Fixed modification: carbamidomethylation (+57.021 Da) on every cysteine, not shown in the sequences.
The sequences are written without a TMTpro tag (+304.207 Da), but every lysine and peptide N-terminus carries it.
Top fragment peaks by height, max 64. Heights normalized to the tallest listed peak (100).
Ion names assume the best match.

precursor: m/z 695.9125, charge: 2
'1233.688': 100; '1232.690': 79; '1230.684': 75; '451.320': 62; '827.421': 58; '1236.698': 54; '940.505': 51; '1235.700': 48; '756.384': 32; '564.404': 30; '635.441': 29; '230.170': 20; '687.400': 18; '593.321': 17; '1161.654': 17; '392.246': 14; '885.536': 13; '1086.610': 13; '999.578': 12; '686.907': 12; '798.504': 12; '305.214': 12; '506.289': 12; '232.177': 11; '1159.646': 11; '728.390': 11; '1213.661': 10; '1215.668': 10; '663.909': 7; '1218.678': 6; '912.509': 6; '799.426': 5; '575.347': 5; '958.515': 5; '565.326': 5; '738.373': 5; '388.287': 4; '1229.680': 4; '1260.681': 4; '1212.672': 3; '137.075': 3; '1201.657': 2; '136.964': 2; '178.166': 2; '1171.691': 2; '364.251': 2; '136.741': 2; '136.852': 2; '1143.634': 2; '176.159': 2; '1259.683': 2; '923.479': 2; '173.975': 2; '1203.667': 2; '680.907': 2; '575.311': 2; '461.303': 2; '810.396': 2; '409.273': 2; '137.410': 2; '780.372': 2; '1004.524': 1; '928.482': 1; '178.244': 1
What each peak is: 451.320 y1; 564.404 y2; 635.441 y3; 798.504 y4; 885.536 y5; 999.578 y6; 392.246 b1; 506.289 b2; 593.321 b3; 756.384 b4; 827.421 b5; 940.505 b6; 575.311 b3-H2O; 738.373 b4-H2O; 810.396 b5-NH3; 923.479 b6-NH3; 364.251 a1; 565.326 a3; 728.390 a4; 799.426 a5; 912.509 a6; 686.907 precursor-H2O++; 687.400 precursor-NH3++; 305.214 tag ion
Best candidate: SNSYAIK, probability 99%
Precursor error: -0.6 ppm; Intensity explained: 45%; Cleavages seen: 6 of 6; Neutral mass: 1389.810 Da; Termini: one end was not made by the enzyme; Residues whose order the peaks leave open: none

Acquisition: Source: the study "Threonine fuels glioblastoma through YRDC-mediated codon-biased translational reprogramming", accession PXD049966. The sample was prepared from Homo sapiens. Recorded for this sample: strain: GSC456; material: glioblastoma stem cells; health: glioblastoma; fraction: 04. Digestion: trypsin. Acquisition: HCD on Orbitrap Fusion Lumos.